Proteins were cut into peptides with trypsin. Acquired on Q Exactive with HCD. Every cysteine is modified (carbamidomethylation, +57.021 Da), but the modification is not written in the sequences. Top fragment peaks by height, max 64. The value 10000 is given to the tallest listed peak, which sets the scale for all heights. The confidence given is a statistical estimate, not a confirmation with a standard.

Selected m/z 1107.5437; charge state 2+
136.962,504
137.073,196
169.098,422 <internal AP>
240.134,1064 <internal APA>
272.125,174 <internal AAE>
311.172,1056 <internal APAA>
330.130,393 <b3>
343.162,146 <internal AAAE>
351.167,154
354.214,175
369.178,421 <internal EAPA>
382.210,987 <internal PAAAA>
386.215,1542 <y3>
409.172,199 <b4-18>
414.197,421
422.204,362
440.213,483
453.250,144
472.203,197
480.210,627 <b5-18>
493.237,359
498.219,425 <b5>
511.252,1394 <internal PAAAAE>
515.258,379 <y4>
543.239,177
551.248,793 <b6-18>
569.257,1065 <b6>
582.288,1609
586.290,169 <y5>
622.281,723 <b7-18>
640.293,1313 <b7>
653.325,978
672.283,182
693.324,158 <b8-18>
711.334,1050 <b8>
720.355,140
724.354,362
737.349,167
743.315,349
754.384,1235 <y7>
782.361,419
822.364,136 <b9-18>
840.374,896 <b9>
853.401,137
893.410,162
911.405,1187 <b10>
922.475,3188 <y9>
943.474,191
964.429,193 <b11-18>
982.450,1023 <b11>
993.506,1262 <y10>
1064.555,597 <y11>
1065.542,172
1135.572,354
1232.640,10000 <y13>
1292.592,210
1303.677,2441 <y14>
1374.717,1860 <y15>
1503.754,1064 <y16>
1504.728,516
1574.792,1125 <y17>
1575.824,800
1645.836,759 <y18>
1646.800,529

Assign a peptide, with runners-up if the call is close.
  EEAPAAAAEAAPAAAPAPAAEPNR, probability 0.99

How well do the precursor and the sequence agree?
The expected m/z is 1107.5429, making the error +0.7 ppm.

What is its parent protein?
Putative Per a 8 allergen variant (A0A2P0XIZ1), residues 14 to 37 (shared; other genes: 3).

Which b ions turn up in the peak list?
b3, b5, b6, b7, b8, b9, b10 and b11.

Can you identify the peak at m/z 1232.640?
At m/z 1232.640: y13, corresponding to the last 13 residues (PAAAPAPAAEPNR), charge 1+.